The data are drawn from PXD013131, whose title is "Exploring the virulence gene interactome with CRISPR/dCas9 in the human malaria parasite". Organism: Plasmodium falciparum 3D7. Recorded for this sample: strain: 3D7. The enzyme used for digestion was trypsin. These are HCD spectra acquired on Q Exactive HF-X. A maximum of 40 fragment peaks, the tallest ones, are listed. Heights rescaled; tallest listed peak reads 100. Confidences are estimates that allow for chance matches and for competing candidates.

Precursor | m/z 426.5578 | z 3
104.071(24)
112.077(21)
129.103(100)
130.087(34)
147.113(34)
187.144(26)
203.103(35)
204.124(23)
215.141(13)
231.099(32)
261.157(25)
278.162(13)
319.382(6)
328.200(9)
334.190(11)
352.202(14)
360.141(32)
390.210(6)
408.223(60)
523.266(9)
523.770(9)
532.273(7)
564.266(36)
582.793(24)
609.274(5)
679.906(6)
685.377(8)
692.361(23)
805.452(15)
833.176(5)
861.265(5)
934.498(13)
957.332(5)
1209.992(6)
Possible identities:
* LTEEIKSSENK, 99%
Formula: C53H92N14O22; Intensity explained: 58%; Cleavages seen: 8 of 10; Protein: Merozoite surface protein 1 (MSP1, Q8I0U8); Position in protein: 602-612; Organism: Plasmodium falciparum
Fragment matches: 129.103 y(1)-H2O | 130.087 y(1)-NH3 | 147.113 y(1) | 187.144 a(2) | 215.141 b(2) | 261.157 y(2) | 360.141 int. TEE | 523.266 y(9)-H2O²⁺ | 523.770 y(9)-H2O²⁺ 13C | 532.273 y(9)²⁺ | 564.266 y(5) | 582.793 y(10)²⁺ | 692.361 y(6) | 805.452 y(7) | 934.498 y(8)